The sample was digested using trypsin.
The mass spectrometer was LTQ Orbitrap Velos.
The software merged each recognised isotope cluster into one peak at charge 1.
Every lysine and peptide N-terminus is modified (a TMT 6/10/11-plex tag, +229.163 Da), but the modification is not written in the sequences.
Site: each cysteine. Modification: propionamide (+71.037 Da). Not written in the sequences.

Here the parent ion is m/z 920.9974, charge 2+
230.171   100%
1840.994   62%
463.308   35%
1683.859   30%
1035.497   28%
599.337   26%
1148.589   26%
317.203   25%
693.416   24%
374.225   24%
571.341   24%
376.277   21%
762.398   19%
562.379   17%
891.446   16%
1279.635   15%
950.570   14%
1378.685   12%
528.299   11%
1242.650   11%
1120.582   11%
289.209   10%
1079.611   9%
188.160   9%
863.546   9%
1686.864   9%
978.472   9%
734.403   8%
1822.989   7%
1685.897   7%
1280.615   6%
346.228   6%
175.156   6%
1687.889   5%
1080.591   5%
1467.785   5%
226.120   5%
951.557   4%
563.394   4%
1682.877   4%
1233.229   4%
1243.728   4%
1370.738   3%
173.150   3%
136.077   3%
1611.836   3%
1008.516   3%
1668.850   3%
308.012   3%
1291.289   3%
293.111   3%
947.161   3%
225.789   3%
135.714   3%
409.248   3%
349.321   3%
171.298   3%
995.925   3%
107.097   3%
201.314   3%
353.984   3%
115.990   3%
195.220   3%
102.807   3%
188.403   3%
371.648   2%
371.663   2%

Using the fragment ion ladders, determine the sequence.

Precursor neutral mass is 1839.980 Da (m/z 920.9974, charge state 2+).

y ions, from the C-terminus, starting at water plus a proton (19.018):
y1 376.277: +357.259 = K(+229.16)
y2 463.308: +87.031 = S
y3 562.379: +99.071 = V
y4 693.416: +131.037 = M
y? 950.570: +257.154 = possibly R + T (order not shown)
y? 1079.611: +129.041 = E
y? 1370.738: +291.127 = possibly Q + Y (order not shown)
y? 1467.785: +97.047 = P
Last y ion to whole peptide (MH+): 373.20 = possibly G + S, after taking off the terminal +229.16 (order not shown)

b series, N-terminal residue first, counted from a proton (1.007):
b1 317.203: +316.196 = S with the terminal +229.16
b2 374.225: +57.022 = G
b4 528.299: +154.074 = possibly G + P (order not shown)
b5 599.337: +71.038 = A
b6 762.398: +163.061 = Y
b7 891.446: +129.048 = E
b8 978.472: +87.026 = S
b9 1035.497: +57.025 = G
b10 1148.589: +113.092 = L/I
b11 1279.635: +131.046 = M
b12 1378.685: +99.050 = V
Delta mass, final b ion to full peptide (MH+ minus water): 444.29 = possibly K(+229.16) + S (order not shown)

The complement of y 1370.738 lies 57.04 from b 528.299: G

The match is the peptide SGPGAYESGIMVSK. Its calculated mass is 1839.981 Da. These steps cannot tell L from I.

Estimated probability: 0.99
Fragment ions: 136.077 (immonium Y), 226.120 (PGA internal), 230.171 (intact tag), 289.209 (a1), 317.203 (b1), 346.228 (a2), 374.225 (b2), 376.277 (y1), 463.308 (y2), 528.299 (b4), 562.379 (y3), 571.341 (a5), 599.337 (b5), 693.416 (y4), 734.403 (y12++), 762.398 (b6), 891.446 (b7), 950.570 (y7), 978.472 (b8), 1035.497 (b9), 1079.611 (y8), 1120.582 (a10), 1148.589 (b10), 1242.650 (y9), 1279.635 (b11), 1370.738 (y11), 1378.685 (b12), 1467.785 (y12), 1840.994 (precursor)